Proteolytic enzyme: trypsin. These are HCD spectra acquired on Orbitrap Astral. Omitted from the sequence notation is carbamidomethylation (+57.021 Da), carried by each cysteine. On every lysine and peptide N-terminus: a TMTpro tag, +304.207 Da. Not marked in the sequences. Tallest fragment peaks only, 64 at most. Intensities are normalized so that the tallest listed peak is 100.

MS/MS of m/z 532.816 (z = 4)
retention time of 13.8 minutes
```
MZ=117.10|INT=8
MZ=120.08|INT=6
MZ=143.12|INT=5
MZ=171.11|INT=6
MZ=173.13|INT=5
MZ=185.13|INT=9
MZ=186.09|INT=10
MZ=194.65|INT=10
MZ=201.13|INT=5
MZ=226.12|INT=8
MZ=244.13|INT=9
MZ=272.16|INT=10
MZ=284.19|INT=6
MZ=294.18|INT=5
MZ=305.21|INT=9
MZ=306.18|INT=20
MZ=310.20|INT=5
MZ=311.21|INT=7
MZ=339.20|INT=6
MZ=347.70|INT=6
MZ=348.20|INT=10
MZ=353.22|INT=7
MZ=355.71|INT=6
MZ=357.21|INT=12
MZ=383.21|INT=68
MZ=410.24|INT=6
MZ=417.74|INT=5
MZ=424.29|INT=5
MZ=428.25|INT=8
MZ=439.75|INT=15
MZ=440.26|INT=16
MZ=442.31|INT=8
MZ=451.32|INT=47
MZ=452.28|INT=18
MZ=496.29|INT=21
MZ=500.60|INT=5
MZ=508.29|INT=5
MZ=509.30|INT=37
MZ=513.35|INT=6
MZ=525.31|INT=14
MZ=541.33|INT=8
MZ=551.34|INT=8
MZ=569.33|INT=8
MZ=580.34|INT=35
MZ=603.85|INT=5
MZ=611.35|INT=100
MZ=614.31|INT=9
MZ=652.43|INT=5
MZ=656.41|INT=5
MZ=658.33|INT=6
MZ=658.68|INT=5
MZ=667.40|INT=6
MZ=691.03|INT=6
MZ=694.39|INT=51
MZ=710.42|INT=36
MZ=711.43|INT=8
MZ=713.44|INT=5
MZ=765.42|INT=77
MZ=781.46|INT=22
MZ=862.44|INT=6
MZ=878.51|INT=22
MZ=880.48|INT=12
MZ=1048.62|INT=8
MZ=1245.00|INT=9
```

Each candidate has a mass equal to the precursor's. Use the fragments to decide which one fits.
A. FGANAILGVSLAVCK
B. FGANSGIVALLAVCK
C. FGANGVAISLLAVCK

It's A: FGANAILGVSLAVCK. Matched b and y ions per candidate: 14 for A, 10 for B and 10 for C.

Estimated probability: 99%
Marked peaks: y1 451.32 | y2 611.35 | y2^2 306.18 | y3 710.42 | y3^2 355.71 | y4 781.46 | y8^2 569.33 | b1 452.28 | b2 509.30 | b3 580.34 | b4 694.39 | b5 765.42 | b6 878.51 | b8 1048.62 | a1 424.29 | int LG-CO 143.12 | int LG 171.11 | int SL-CO 173.13 | int AI 185.13 | int AN 186.09 | int SL 201.13 | int GVS-H2O 226.12 | int GVS 244.13 | int SLA 272.16 | int ILG 284.19 | int LGVS 357.21 | imm F 120.08 | tag ion 305.21